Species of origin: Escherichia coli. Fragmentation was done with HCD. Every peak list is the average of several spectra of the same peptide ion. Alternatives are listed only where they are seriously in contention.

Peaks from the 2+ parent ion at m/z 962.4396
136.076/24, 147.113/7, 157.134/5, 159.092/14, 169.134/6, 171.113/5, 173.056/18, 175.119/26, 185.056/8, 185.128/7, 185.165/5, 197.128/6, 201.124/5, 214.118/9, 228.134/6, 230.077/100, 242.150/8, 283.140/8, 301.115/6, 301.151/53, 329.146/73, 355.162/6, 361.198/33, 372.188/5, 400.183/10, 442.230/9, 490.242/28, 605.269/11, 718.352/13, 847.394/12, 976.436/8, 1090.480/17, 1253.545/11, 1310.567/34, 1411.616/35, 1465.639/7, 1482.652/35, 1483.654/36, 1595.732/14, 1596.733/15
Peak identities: {"b3": 230.077, "b4": 329.146, "a4": 301.151, "y12 isotope": 1483.654, "y12": 1482.652, "y11": 1411.616, "y10": 1310.567, "y2": 361.198, "y3": 490.242, "y1": 175.119, "immonium Y": 136.076, "b2": 173.056, "y8": 1090.480, "y13 isotope": 1596.733, "immonium W": 159.092, "y13": 1595.732, "y5": 718.352, "y6": 847.394, "y9": 1253.545, "y4": 605.269, "internal GGV": 214.118, "b5": 442.230, "y7": 976.436, "internal IA": 185.128, "internal IA-CO": 157.134}
Ranked matches:
- DGGVIATGYNEELDEWR: 99%
Modifications: none | Monoisotopic mass: 1922.8646 Da | Explained intensity: 87%